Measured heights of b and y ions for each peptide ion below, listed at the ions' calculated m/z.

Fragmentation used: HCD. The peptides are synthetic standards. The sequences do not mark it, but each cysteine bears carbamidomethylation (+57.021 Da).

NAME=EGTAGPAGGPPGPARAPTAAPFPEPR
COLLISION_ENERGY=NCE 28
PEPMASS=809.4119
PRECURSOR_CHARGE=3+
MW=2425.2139
[175.119, 4] [y1+], [187.071, 7] [b2+], [272.172, 19] [y2+], [288.119, 15] [b3+], [323.171, 6] [y5++], [371.698, 11] [y6++],
[416.178, 7] [b5+], [541.785, 6] [y10++], [577.304, 21] [y11++], [641.289, 7] [b8+], [698.310, 6] [b9+], [739.399, 8] [y14++],
[742.388, 24] [y6+], [816.436, 16] [y16++], [842.924, 10] [b20++], [864.963, 70] [y17++], [893.473, 52] [y18++], [921.984, 97] [y19++],
[957.503, 23] [y20++], [1006.029, 100] [y21++], [1034.540, 88] [y22++], [1070.058, 18] [y23++], [1082.563, 17] [y10+]
END

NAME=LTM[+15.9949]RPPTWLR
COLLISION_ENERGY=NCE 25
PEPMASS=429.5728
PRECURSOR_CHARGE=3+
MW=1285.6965
[175.119, 3] [y1+], [215.139, 7] [b2+], [237.645, 1] [y3++], [259.641, 1] [b4++], [288.203, 1] [y2+], [308.168, 1] [b5++],
[336.695, 1] [y5++], [356.694, 1] [b6++], [385.221, 1] [y6++], [407.218, 1] [b7++], [463.272, 6] [y7++], [474.282, 3] [y3+],
[500.258, 1] [b8++], [518.276, 1] [b4+], [536.790, 61] [y8++], [556.800, 1] [b9++], [575.330, 2] [y4+], [587.313, 100] [y9++],
[672.383, 2] [y5+], [769.436, 3] [y6+], [813.429, 1] [b7+], [999.508, 1] [b8+]
END

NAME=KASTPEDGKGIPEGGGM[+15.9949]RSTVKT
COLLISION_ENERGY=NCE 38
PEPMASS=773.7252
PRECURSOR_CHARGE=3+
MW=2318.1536
[120.066, 9] [y1+], [200.139, 52] [b2+], [243.140, 8] [b5++], [248.160, 91] [y2+], [287.171, 32] [b3+], [388.219, 53] [b4+],
[485.272, 8] [b5+], [486.243, 63] [b10++], [505.258, 16] [y10++], [542.785, 26] [b11++], [614.314, 27] [b6+], [618.306, 96] [y12++],
[691.410, 9] [y6+], [729.341, 62] [b7+], [786.363, 23] [b8+], [795.917, 13] [y16++], [895.467, 12] [y8+], [914.458, 35] [b9+],
[966.478, 28] [y19++], [971.479, 60] [b10+], [1009.510, 61] [y10+], [1036.507, 11] [b21++], [1060.518, 12] [y21++], [1084.563, 87] [b11+],
[1138.552, 20] [y11+], [1235.605, 100] [y12+], [1405.710, 10] [y14+]
END

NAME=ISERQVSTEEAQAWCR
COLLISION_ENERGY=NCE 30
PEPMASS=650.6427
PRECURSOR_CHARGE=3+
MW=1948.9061
[175.119, 28] [y1+], [201.123, 6] [b2+], [261.118, 2] [y3++], [335.150, 23] [y2+], [360.666, 4] [y5++], [400.717, 5] [b7++],
[486.267, 5] [b4+], [515.762, 11] [b9++], [521.229, 69] [y3+], [580.283, 20] [b10++], [592.266, 100] [y4+], [614.326, 11] [b5+],
[615.802, 7] [b11++], [713.394, 37] [b6+], [715.350, 4] [b13++], [720.325, 74] [y5+], [791.362, 58] [y6+], [800.426, 28] [b7+],
[875.402, 8] [y14++], [901.474, 21] [b8+], [918.918, 22] [y15++], [920.404, 35] [y7+], [1030.516, 33] [b9+], [1049.447, 13] [y8+],
[1150.495, 5] [y9+], [1159.559, 22] [b10+], [1230.596, 15] [b11+]
END

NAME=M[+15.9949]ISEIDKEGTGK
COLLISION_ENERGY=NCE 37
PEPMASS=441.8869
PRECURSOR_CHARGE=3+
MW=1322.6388
[147.113, 43] [y1+], [181.605, 1] [y4++], [204.134, 81] [y2+], [261.127, 15] [b2+], [305.182, 33] [y3+], [310.174, 17] [y6++],
[348.159, 7] [b3+], [362.203, 100] [y4+], [367.688, 19] [y7++], [417.207, 1] [b7++], [424.230, 22] [y8++], [477.201, 2] [b4+],
[488.751, 6] [y9++], [491.246, 84] [y5+], [510.239, 1] [b9++], [532.267, 16] [y10++], [588.809, 1] [y11++], [589.274, 2] [b11++],
[590.285, 1] [b5+], [619.341, 41] [y6+], [705.312, 1] [b6+], [734.368, 58] [y7+], [847.452, 26] [y8+], [976.495, 3] [y9+],
[1063.527, 4] [y10+]
END